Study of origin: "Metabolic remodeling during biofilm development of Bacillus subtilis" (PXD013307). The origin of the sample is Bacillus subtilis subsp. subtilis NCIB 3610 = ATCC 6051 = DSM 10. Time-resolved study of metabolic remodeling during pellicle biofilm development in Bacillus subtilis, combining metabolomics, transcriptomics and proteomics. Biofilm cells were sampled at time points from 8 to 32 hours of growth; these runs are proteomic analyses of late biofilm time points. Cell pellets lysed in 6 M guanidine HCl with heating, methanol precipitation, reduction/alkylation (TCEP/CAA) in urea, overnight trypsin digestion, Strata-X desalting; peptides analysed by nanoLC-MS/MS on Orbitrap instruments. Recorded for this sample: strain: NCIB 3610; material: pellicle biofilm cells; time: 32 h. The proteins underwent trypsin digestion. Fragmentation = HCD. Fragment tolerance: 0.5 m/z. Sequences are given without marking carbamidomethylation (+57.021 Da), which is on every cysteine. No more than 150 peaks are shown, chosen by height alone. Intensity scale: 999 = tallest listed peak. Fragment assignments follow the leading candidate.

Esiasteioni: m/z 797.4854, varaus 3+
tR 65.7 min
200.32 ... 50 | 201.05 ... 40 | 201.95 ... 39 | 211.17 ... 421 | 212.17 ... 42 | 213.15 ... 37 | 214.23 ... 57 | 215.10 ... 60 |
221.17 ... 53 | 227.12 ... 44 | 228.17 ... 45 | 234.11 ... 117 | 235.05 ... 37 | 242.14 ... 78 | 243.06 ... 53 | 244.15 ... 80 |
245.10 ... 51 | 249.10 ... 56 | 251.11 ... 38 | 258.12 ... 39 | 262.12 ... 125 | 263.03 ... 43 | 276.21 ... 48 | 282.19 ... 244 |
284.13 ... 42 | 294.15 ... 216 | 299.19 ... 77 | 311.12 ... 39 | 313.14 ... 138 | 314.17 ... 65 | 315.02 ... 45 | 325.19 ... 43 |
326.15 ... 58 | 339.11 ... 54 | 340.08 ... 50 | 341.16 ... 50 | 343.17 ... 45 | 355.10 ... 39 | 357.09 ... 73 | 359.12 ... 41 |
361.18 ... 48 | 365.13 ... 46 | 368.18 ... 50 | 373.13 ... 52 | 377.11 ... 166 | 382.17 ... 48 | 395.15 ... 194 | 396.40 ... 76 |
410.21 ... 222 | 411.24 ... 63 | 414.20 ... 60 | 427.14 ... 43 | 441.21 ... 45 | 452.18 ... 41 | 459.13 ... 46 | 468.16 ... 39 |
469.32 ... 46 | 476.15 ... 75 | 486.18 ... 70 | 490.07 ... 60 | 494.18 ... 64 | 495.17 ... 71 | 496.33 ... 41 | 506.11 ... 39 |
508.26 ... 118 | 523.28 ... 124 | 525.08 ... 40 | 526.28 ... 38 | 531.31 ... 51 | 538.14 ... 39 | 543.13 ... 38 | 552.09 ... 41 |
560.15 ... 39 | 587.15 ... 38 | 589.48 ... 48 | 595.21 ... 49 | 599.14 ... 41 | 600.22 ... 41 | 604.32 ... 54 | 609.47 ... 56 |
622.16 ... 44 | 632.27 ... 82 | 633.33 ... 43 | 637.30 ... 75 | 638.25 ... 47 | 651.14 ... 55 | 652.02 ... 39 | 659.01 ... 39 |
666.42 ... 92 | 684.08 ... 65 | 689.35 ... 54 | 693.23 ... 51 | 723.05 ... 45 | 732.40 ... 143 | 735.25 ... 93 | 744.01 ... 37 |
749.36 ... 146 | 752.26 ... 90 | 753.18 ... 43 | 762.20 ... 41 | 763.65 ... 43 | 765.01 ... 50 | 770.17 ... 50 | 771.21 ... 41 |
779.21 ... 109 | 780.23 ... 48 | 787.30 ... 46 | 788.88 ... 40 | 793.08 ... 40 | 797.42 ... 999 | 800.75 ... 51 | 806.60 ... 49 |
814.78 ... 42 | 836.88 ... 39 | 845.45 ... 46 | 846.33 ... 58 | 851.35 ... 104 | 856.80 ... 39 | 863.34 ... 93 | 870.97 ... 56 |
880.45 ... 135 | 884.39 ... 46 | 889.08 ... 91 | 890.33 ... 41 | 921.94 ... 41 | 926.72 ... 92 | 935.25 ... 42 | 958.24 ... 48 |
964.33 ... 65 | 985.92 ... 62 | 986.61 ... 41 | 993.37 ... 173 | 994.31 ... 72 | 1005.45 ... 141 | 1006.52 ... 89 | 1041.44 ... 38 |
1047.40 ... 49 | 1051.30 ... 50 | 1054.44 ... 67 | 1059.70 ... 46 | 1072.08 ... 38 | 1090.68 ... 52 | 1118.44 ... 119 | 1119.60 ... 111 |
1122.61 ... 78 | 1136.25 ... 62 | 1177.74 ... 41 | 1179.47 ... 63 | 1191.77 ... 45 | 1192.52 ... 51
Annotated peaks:
y2: 244.15
y4: 452.18
y13^2: 666.42
y14^2: 723.05
y18^2: 958.24
b2: 242.14
b4: 476.15
b9: 1059.70
a2: 214.23
Potential peptides:
  IKFSIIPFLIVLGMLVGPHAPK, 99%
Precursor mass error: +0.8 ppm; Explained intensity: 5%; Backbone bonds with an ion: 6 of 21; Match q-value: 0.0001; Source protein: K(+)/H(+) antiporter subunit KhtU (khtU, O07536); Residues: 25-46; Observed mass: 2389.434 Da